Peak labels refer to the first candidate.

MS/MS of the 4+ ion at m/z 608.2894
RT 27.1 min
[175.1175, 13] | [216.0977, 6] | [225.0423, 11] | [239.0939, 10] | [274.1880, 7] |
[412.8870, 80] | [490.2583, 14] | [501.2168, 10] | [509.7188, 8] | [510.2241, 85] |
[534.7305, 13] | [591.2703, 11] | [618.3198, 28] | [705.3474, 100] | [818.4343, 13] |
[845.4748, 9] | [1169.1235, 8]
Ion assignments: 175.1175 y1 +R, 274.1880 y2 +V, 490.2583 y4 +ES, 618.3198 y5 +Q, 705.3474 y6 +S, 818.4343 y7 +L, 534.7305 b9++, 591.2703 b10++ +L, 216.0977 SQ internal
Possible identities:
* TDKDLHDENLSQDTLSQESVR, probability 0.90
Modifications: none
Error: -0.9 ppm
Backbone bonds with an ion: 8 of 20
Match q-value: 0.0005
Protein: Maternal DNA replication licensing factor mcm3 (mmcm3, P49739)
Location: 665-685
Taxon: Xenopus laevis
Precursor neutral mass: 2429.128 Da
Residues the ladder does not order: T1-N9, S11-T14, E18-S19

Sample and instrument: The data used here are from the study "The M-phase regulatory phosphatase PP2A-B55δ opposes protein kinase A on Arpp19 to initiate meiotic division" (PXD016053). The material is from Xenopus laevis. Protease used: trypsin. Spectrometer: Q Exactive Plus.